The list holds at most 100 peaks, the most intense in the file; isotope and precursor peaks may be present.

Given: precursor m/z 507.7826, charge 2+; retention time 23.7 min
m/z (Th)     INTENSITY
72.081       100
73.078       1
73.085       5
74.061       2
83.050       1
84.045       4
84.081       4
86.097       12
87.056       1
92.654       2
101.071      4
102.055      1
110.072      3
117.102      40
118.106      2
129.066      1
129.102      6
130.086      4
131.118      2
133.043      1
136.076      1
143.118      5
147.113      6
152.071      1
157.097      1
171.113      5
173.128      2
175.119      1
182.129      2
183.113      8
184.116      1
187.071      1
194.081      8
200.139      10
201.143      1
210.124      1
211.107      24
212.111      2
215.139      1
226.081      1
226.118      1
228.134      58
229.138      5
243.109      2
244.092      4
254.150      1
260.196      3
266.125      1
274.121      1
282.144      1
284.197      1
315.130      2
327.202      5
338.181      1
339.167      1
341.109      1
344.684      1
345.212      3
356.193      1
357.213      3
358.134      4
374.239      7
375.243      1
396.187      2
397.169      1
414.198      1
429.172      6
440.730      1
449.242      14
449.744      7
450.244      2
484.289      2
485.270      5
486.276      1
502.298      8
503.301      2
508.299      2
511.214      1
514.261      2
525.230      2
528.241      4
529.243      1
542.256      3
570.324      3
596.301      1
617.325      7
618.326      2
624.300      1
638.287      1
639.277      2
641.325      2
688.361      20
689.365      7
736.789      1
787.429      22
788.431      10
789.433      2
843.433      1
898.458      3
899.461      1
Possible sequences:
- VQVADQNIK (0.99)
Modified residues: none; Chemical formula: C43H75N13O15; Calculated monoisotopic mass: 1013.5506 Da; Precursor mass error: +0.1 ppm; Matched intensity: 78%; Bond coverage: 7 of 8; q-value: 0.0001; Measured neutral mass: 1013.551 Da; Order not shown by the fragments: V1-Q2
Interpreted peaks:
imm. V	72.081
imm. V isotope	73.085
imm. Q-17	84.045
imm. K-17	84.081
imm. L/I	86.097
imm. N	87.056
imm. Q	101.071
y1-18	129.102
y1-17	130.086
VA-28 internal	143.118
y1	147.113
VA internal	171.113
AD internal	187.071
a2	200.139
a2 isotope	201.143
b2-18	210.124
b2-17	211.107
b2-17 isotope	212.111
b2	228.134
b2 isotope	229.138
QN internal	243.109
DQ internal	244.092
y2	260.196
ADQ internal	315.130
b3	327.202
y6(2+)	344.684
QNI internal	356.193
y3-17	357.213
DQN internal	358.134
y3	374.239
y3 isotope	375.243
QVAD internal	414.198
ADQN internal	429.172
y8-18(2+)	449.242
y8-18(2+) isotope	449.744
y8-18(2+) 2nd isotope	450.244
y4-18	484.289
y4-17	485.270
y4-17 isotope	486.276
y4	502.298
y4 isotope	503.301
y5	617.325
y5 isotope	618.326
b6-17	624.300
b6	641.325
y6	688.361
y6 isotope	689.365
y7	787.429
y7 isotope	788.431
y7 2nd isotope	789.433
y8-17	898.458
y8-17 isotope	899.461

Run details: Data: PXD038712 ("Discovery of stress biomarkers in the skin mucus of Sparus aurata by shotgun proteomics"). The specimen is from Sparus aurata. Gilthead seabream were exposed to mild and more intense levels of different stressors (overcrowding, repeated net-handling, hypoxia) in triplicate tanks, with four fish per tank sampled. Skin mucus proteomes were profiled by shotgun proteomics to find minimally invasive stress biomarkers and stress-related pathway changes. Recorded for this sample: material: skin mucus; treatment: hypoxia. The digesting enzyme was trypsin. Mass spectrometer: Q Exactive.